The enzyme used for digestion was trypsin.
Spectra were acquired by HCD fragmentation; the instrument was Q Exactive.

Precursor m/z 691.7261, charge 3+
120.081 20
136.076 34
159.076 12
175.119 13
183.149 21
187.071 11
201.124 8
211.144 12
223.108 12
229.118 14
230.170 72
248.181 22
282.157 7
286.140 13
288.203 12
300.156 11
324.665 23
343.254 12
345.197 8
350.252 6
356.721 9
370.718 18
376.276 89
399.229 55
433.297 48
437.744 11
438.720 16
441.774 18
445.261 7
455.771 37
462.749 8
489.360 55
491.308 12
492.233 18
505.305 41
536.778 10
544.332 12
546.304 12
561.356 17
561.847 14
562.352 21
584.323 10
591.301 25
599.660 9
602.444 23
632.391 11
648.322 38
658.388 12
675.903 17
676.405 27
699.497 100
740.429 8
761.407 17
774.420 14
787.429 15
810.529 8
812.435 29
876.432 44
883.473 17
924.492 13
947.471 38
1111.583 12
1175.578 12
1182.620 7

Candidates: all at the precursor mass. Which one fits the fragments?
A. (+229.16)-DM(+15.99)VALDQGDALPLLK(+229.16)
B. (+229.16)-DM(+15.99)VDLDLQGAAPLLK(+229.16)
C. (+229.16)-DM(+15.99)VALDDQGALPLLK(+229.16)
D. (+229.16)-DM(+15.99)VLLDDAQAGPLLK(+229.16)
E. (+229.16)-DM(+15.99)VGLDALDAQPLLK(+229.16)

E, sequence (+229.16)-DM(+15.99)VGLDALDAQPLLK(+229.16). The counts of b and y ions that match are 8 for A, 9 for B, 8 for C, 8 for D and 13 for E.

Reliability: very high, 99%
Peak identities:
| m/z | ion |
|---|---|
| 699.497 | y4 |
| 376.276 | y1 |
| 230.170 | intact tag |
| 489.360 | y2 |
| 876.432 | b6 |
| 947.471 | b7 |
| 648.322 | b4 |
| 812.435 | b6-64 |
| 591.301 | b3 |
| 602.444 | y3 |
| 492.233 | b2 |
| 761.407 | b5 |
| 883.473 | b7-64 |
| 286.140 | int(GLD) |
| 1111.583 | b9-64 |
| 1175.578 | b9 |
| 300.156 | int(LDA) |
| 584.323 | b4-64 |
| 345.197 | b1 |
| 810.529 | y5-17 |
| 1182.620 | b10-64 |
| 350.252 | y4^2 |